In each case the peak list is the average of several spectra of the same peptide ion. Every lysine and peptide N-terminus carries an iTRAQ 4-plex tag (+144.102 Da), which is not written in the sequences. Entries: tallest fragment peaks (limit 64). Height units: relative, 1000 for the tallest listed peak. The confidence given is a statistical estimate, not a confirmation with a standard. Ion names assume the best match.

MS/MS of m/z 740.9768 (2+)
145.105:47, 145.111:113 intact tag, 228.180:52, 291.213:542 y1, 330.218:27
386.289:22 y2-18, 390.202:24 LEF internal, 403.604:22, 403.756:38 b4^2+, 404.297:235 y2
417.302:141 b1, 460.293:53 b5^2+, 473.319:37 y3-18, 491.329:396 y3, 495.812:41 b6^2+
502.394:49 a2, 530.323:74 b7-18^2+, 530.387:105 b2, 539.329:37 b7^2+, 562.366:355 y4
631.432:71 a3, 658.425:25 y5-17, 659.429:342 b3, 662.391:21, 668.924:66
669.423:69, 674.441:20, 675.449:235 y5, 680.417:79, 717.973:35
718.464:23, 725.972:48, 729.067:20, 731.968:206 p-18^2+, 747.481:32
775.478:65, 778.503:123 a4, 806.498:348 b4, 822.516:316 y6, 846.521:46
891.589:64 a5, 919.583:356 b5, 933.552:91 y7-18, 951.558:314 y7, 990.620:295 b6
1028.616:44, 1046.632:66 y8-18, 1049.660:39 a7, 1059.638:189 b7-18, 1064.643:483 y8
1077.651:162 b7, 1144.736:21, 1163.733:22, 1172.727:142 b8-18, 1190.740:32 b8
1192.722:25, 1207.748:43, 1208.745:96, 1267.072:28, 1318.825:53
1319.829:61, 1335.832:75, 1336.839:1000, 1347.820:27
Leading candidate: KLEFLASLK
Probability: 0.99
Molecular formula: C62[13C]9H121N14[15N]3O16 | Calculated mass: 1479.9390 Da | Share of listed intensity explained: 74%

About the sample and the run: Sample species: Plasmodium falciparum. Fragmentation mode: HCD.